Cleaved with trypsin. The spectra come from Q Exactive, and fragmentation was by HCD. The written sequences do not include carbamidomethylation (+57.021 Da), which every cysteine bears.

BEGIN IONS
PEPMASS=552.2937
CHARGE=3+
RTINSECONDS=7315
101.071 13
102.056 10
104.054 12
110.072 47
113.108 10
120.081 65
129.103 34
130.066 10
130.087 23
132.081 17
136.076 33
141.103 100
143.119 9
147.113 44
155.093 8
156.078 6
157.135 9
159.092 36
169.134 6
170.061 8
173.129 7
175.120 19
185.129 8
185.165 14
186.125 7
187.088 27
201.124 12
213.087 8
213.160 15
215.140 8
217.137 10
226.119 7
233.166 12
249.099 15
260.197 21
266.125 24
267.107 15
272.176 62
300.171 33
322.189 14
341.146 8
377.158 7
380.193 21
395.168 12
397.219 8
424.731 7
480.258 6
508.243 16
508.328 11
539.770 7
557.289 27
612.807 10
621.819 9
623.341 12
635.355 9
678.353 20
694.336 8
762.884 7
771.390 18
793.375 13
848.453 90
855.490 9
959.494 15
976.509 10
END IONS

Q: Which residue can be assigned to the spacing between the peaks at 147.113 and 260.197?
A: Observed 113.084, residue mass 113.084, matched to leucine or isoleucine (L/I).

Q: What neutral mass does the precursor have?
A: M = (m/z − 1.00728) × 3 = 1653.859 Da.

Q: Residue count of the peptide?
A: It contains 13 residues.

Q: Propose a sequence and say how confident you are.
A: LWIEHQPQDTFLK
Match probability: 99%

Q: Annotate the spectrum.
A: 101.071 immonium Q, 102.056 immonium E, 110.072 immonium H, 120.081 immonium F, 129.103 y1-H2O+, 130.087 y1-NH3+, 147.113 y1+, 159.092 immonium W, 226.119 int(QP), 249.099 int(EH-H2O), 260.197 y2+, 266.125 int(HQ), 267.107 int(EH), 272.176 a2+, 300.171 b2+, 341.146 int(PQD), 377.158 int(EHQ-H2O), 380.193 int(IEH), 395.168 int(EHQ), 424.731 y7++, 557.289 y9++, 612.807 y10-H2O++, 623.341 y5+, 678.353 y11++, 762.884 y12-NH3++, 771.390 y12++, 848.453 y7+, 959.494 y8-NH3+, 976.509 y8+